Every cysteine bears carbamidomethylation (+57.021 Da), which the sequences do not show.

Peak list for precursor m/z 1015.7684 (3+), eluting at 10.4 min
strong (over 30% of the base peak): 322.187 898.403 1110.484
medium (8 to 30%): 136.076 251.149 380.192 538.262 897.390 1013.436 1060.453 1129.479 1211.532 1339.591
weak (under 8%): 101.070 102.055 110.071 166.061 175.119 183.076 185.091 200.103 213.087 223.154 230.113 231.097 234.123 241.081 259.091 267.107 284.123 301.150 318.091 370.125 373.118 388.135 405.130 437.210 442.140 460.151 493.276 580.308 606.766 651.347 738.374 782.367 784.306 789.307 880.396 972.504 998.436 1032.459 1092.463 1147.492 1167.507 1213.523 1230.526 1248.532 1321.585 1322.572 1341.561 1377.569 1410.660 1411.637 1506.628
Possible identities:
1. IHELSSDDYSTEEEAQTPDCSITDFR [firm, 99%]
Chemical formula: C126H189N33O53S | Calculated mass: 3044.2829 Da | Error: +0.1 ppm | Intensity explained: 91% | Backbone bonds with an ion: 22 of 25 | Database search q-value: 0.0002 | Residues the ladder does not order: I1-H2, S6-D7, E14-A15
Marked peaks: 101.070 is imm(Q), 102.055 is imm(E), 110.071 is imm(H), 136.076 is imm(Y), 175.119 is y1+, 185.091 is internal PD-CO, 200.103 is internal AQ, 213.087 is internal PD, 223.154 is a2+, 230.113 is internal QT, 231.097 is internal TE, 241.081 is internal EE-H2O, 251.149 is b2+, 259.091 is internal EE, 267.107 is internal HE, 301.150 is internal AQT, 318.091 is internal SDD, 322.187 is y2+, 370.125 is internal EEE-H2O, 373.118 is internal PDC, 380.192 is b3+, 388.135 is internal EEE, 437.210 is y3+, 460.151 is internal PDCS, 493.276 is b4+, 538.262 is y4+, 580.308 is b5+, 651.347 is y5+, 738.374 is y6+, 782.367 is b7+, 880.396 is y7-H2O+, 897.390 is b8+, 898.403 is y7+, 1013.436 is y8+, 1032.459 is a9+, 1060.453 is b9+, 1092.463 is y9-H2O+, 1110.484 is y9+, 1129.479 is b10-H2O+, 1147.492 is b10+, 1211.532 is y10+, 1230.526 is b11-H2O+, 1248.532 is b11+, 1321.585 is y11-H2O+, 1322.572 is y11-NH3+, 1339.591 is y11+, 1377.569 is b12+, 1506.628 is b13+

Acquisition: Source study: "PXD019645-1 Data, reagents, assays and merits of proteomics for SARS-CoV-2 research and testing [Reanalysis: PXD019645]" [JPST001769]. Peptides were produced with trypsin as the protease. Instrument | Orbitrap Fusion Lumos.